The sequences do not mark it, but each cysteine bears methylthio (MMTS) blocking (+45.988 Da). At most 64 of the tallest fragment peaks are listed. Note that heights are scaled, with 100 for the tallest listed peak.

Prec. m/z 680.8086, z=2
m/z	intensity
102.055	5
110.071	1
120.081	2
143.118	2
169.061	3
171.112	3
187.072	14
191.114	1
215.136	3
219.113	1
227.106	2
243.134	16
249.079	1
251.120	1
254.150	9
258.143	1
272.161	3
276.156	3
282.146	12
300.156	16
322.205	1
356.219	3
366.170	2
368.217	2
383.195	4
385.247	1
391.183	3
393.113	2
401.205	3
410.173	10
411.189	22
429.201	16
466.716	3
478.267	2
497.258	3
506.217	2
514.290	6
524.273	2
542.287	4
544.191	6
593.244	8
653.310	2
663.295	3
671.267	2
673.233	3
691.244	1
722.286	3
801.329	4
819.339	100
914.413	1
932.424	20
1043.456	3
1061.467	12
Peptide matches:
1. EGLELPESDDEK	secure, 99%
Modifications: none | Chemical formula: C56H89N13O26 | Calculated mass: 1359.6042 Da | Intensity explained: 87% | Bond coverage: 8 of 11 | Source protein: Heat shock protein 90 (HPBE_LOCUS7885, A0A183FL08) | Protein's organism: Heligmosomoides polygyrus | Observed mass: 1359.603 Da | Order not fixed by the main ion series: E1-G2, S8-D9, E11-K12
Matched peaks: y7 = 819.339, b4-H2O = 411.189, y8 = 932.424, int. LE = 243.134, b3 = 300.156, b4 = 429.201, b2 = 187.072, b3-H2O = 282.146, y9 = 1061.467, y7++ = 410.173, y5 = 593.244, a5 = 514.290, int. PESDD = 544.191, a1 = 102.055, y7-H2O = 801.329, b5 = 542.287, y6 = 722.286, b2-H2O = 169.061, int. PESDDE = 673.233, a4 = 401.205, y8++ = 466.716, y3 = 391.183, int. LEL = 356.219, y2 = 276.156, y9-H2O = 1043.456, int. GL = 171.112, a3 = 272.161, b5-H2O = 524.273, int. PE = 227.106, int. GL-CO = 143.118, y2-H2O = 258.143, y8-H2O = 914.413

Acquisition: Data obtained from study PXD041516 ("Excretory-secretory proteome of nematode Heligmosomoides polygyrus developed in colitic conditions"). Source organism: Heligmosomoides polygyrus bakeri. Conditions of this sample: material: excretory-secretory products; time: L4 stage (6 days post infection). The digestion used trypsin. The instrument was LTQ Orbitrap Elite.